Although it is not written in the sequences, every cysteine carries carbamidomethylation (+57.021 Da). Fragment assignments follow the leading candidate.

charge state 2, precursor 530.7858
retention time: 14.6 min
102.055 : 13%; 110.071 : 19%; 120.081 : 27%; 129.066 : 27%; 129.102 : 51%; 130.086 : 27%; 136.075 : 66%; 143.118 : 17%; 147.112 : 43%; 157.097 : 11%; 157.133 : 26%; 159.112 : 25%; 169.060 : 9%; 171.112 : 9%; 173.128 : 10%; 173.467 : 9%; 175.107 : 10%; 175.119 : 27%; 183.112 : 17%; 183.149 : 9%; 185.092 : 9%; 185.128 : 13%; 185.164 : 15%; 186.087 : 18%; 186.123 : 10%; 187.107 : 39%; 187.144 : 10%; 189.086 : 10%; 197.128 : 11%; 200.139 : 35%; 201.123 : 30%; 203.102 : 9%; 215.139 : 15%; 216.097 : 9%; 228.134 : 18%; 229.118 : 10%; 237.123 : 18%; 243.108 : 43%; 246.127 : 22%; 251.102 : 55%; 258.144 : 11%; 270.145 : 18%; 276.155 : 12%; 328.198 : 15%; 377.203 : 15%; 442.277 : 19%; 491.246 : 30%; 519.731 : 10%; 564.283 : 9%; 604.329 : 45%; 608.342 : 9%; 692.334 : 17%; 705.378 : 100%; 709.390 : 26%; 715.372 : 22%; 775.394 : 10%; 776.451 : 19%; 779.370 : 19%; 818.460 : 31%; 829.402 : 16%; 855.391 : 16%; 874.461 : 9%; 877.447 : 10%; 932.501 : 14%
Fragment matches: y6 (705.378), y1-H2O (129.102), y5 (604.329), b3 (243.108), y1 (147.112), y7 (818.460), y4 (491.246), y1-NH3 (130.086), b2 (129.066), y3 (377.203), y8 (932.501), imm(E) (102.055), y2 (276.155), y2-H2O (258.144)
Assignment: GANLTINTEK
Probability correct: 99%
Modifications: none; Calculated monoisotopic mass: 1059.5560 Da; Error: +1.0 ppm; Matched intensity: 34%; Cleavages seen: 8 of 9; Residues whose order the peaks leave open: G1-A2

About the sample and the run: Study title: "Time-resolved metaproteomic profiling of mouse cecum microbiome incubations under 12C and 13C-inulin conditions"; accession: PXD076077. For digestion, trypsin was used. Tandem mass spectra were obtained on Orbitrap Fusion by means of HCD fragmentation.